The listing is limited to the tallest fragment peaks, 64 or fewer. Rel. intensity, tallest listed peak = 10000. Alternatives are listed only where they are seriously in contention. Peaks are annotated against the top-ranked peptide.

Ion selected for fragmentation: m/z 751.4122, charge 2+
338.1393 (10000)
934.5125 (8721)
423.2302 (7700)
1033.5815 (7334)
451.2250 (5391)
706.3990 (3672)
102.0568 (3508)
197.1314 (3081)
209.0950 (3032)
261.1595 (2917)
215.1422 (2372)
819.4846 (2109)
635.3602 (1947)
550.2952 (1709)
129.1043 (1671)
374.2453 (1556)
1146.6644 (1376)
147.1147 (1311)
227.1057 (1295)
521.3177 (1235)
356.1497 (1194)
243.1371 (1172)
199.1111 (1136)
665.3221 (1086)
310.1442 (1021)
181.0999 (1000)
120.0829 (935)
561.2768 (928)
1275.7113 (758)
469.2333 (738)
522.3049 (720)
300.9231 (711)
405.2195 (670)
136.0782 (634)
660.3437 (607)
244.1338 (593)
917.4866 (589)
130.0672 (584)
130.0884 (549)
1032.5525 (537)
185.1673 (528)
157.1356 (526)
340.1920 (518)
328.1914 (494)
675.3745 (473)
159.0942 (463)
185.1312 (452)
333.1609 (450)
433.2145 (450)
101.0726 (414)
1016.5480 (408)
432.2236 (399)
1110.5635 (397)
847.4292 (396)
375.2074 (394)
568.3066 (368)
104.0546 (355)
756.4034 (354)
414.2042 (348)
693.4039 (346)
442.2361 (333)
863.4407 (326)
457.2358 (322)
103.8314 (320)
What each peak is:
147.1147 → y1 +K
261.1595 → y2 +N
374.2453 → y3 +L
521.3177 → y4 +F
635.3602 → y5 +N
706.3990 → y6 +A
819.4846 → y7 +L
934.5125 → y8 +D
1033.5815 → y9 +V
1146.6644 → y10 +I
1275.7113 → y11 +E
227.1057 → b2 +EP
356.1497 → b3 +E
469.2333 → b4 +I
568.3066 → b5 +V
129.1043 → y1-H2O
130.0884 → y1-NH3
244.1338 → y2-NH3
917.4866 → y8-NH3
1016.5480 → y9-NH3
209.0950 → b2-H2O
338.1393 → b3-H2O
451.2250 → b4-H2O
550.2952 → b5-H2O
665.3221 → b6-H2O
1110.5635 → b10-H2O
102.0568 → a1
199.1111 → a2
157.1356 → int(LA-CO)
185.1312 → int(LA)
215.1422 → int(EI-CO)
243.1371 → int(EI)
328.1914 → int(IVD)
333.1609 → int(ANF)
340.1920 → int(PEI)
375.2074 → int(NFL)
414.2042 → int(DLAN)
457.2358 → int(EIVD)
120.0829 → immonium F
Top hit: EPEIVDLANFLNK (99%)
Molecular formula: C68H108N16O22 | Theoretical neutral mass: 1500.7824 Da | Mass error: +18.3 ppm | Protein: UDP-N-acetylglucosamine 1-carboxyvinyltransferase (murA, A0A1D2JY01) | Position in protein: 189-201

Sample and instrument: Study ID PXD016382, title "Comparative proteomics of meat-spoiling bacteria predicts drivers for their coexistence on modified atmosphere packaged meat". Cleaved with trypsin. Peptides were fragmented with HCD and the spectra were recorded on Q Exactive HF-X.